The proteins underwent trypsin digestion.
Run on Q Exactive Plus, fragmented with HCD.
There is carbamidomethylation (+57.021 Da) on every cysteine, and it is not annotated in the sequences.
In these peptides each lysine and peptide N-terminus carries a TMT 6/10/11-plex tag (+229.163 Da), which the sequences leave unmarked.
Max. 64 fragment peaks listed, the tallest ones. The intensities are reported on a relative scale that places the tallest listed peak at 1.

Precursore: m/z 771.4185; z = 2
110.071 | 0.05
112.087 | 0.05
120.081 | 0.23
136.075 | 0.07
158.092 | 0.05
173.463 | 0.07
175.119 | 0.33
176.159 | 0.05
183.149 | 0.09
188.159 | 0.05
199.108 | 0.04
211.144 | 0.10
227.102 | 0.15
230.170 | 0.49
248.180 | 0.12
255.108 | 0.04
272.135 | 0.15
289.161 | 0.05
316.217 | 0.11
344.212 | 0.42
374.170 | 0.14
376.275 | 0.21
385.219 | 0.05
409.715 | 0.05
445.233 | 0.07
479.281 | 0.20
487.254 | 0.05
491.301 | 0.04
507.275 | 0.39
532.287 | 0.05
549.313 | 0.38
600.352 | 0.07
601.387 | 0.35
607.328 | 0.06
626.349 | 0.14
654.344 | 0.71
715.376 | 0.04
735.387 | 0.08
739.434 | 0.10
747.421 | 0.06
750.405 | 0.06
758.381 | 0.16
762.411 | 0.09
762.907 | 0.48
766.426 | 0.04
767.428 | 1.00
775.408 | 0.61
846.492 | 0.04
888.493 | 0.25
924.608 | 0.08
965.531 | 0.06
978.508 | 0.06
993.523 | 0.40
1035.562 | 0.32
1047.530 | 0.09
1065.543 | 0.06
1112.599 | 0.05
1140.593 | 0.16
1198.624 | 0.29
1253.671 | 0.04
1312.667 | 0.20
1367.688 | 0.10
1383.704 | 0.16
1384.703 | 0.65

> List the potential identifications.
NYFLPEFLNR (confidence 99%)

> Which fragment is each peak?
Imm-R-17 at 112.087, Imm-F at 120.081, Imm-Y at 136.075, y1-17 at 158.092, y1 at 175.119, int LP-28 at 183.149, int PE-28 at 199.108, int LP at 211.144, int PE at 227.102, intact tag at 230.170, y2-17 at 272.135, y2 at 289.161, a1 at 316.217, b1 at 344.212, int PEF at 374.170, y3-17 at 385.219, a2 at 479.281, int FLPE at 487.254, b2 at 507.275, y4-17 at 532.287, y4 at 549.313, a3 at 626.349, b3 at 654.344, a4 at 739.434, b4-17 at 750.405, y6-17 at 758.381, p-18^2 at 762.411, p-17^2 at 762.907, b4 at 767.428, y6 at 775.408, y7 at 888.493, a6 at 965.531, b6 at 993.523, y8 at 1035.562, a7 at 1112.599, b7 at 1140.593, y9 at 1198.624, b8 at 1253.671

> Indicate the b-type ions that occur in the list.
b1, b2, b3, b4, b6, b7 and b8.

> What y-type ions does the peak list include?
y1, y2, y4, y6, y7, y8 and y9.

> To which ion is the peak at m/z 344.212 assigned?
m/z 344.212 is labelled b1, which refers to the first residue (N), charge 1+.